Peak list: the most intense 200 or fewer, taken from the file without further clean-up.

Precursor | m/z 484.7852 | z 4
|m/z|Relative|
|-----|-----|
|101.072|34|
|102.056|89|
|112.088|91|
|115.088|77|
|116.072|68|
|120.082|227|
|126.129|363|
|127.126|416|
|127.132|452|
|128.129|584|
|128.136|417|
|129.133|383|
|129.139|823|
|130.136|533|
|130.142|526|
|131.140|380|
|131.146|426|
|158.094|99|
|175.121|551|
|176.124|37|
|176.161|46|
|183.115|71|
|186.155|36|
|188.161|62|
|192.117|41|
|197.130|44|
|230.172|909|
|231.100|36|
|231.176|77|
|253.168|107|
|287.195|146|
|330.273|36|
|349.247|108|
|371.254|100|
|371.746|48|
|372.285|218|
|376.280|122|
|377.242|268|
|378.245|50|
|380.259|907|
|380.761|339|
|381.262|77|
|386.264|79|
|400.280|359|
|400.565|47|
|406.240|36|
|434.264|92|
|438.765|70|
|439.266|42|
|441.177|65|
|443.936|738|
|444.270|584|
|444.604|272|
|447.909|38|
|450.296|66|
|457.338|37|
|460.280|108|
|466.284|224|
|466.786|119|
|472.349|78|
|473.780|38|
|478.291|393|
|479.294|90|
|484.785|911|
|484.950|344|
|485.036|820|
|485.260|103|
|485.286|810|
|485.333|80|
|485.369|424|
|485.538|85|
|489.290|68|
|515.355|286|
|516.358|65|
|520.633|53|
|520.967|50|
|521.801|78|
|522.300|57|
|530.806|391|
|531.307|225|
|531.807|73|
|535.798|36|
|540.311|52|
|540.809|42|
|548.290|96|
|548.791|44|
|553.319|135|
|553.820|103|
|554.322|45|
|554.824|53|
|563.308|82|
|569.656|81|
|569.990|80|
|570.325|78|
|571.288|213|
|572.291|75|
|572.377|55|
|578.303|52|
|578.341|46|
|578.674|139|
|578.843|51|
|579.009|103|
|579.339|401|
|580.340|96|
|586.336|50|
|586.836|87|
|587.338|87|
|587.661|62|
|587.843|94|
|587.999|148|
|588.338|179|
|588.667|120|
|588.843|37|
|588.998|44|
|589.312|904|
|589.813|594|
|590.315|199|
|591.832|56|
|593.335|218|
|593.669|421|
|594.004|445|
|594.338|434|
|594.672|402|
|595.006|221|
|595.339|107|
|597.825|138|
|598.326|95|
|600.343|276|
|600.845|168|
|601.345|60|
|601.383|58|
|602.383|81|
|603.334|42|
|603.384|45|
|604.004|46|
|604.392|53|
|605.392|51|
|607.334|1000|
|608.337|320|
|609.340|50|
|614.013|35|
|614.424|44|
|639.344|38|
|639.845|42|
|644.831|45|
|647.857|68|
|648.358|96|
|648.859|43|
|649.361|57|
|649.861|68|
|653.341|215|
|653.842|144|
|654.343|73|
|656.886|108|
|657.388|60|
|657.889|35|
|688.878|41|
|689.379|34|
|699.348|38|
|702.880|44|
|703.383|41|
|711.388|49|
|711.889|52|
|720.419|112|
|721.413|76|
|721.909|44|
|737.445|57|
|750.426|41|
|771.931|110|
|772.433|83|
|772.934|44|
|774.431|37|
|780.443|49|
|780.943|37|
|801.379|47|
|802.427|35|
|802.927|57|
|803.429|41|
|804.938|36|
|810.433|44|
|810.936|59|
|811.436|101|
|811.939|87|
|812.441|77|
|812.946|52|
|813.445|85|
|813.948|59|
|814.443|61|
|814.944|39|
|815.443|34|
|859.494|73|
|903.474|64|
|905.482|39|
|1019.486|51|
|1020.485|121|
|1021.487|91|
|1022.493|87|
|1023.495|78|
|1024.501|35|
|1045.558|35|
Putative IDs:
- [+229.1629]-FTEIREGDQVK[+229.1629]R: 0.99
Molecular formula: C79[13C]8H144N22[15N]2O25; Backbone bonds with an ion: 10 of 11; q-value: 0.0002; Protein: ATP synthase subunit alpha (atpA, B8FZ36); Position in protein: 79-90; Species: Desulfitobacterium hafniense; Stretches of unproven order: G7-D8
Explained peaks: 175.121 y1, 380.259 y4 2+, 466.284 y6 2+, 530.806 y7 2+, 406.240 y8 3+, 443.936 y9 3+, 780.443 y11 2+, 520.633 y11 3+, 377.242 b1, 478.291 b2, 607.334 b3, 720.419 b4, 438.765 b5 2+, 589.312 b8 2+, 653.341 b9 2+, 702.880 b10 2+, 158.094 y1-NH3, 515.355 y2-NH3, 614.424 y3-NH3, 371.746 y4-NH3 2+, 521.801 y7-H2O 2+, 600.343 y8-NH3 2+, 656.886 y9-NH3 2+, 721.413 y10-NH3 2+, 771.931 y11-NH3 2+, 460.280 b2-H2O, 859.494 b5-NH3, 1045.558 b7-NH3, 644.831 b9-NH3 2+, 349.247 a1, 450.296 a2, 579.339 a3, 484.785 precursor 4+, 231.100 TE internal, 457.338 VK[+229.1629] internal, 101.072 imm Q, 102.056 imm E, 112.088 imm R-NH3, 120.082 imm F, 230.172 tag ion, 126.129 reporter, 127.126 reporter, 127.132 reporter, 128.129 reporter, 128.136 reporter, 129.133 reporter, 129.139 reporter, 130.136 reporter, 130.142 reporter, 131.140 reporter, 131.146 reporter, 176.124 y1 13C, 231.176 tag ion 13C, 378.245 b1 13C, 380.761 y4 2+ 13C, 381.262 y4 2+ 13C2, 439.266 b5 2+ 13C, 444.270 y9 3+ 13C, 444.604 y9 3+ 13C2, 466.786 y6 2+ 13C, 479.294 b2 13C, 485.036 precursor 4+ 13C, 485.286 precursor 4+ 13C2, 485.538 precursor 4+ 13C3, 516.358 y2-NH3 13C, 520.967 y11 3+ 13C, 522.300 y7-H2O 2+ 13C, 531.307 y7 2+ 13C, 531.807 y7 2+ 13C2, 580.340 a3 13C, 589.813 b8 2+ 13C, 590.315 b8 2+ 13C2, 600.845 y8-NH3 2+ 13C, 601.345 y8-NH3 2+ 13C2, 608.337 b3 13C, 609.340 b3 13C2, 653.842 b9 2+ 13C, 654.343 b9 2+ 13C2, 657.388 y9-NH3 2+ 13C, 657.889 y9-NH3 2+ 13C2, 703.383 b10 2+ 13C, 721.909 y10-NH3 2+ 13C, 772.433 y11-NH3 2+ 13C, 772.934 y11-NH3 2+ 13C2, 780.943 y11 2+ 13C

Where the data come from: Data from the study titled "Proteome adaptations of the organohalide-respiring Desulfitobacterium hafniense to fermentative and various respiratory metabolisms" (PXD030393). Taxon: Desulfitobacterium hafniense DCB-2. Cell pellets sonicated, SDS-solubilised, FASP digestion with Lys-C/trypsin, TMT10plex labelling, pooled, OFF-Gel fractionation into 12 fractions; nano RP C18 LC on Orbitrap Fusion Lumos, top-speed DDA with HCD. Conditions of this sample: strain: DCB-2; material: cells; extract: OFF-Gel peptide fraction; fraction: 07. The protease here was trypsin. Peptides were fragmented with HCD and the spectra were recorded on Orbitrap Fusion Lumos.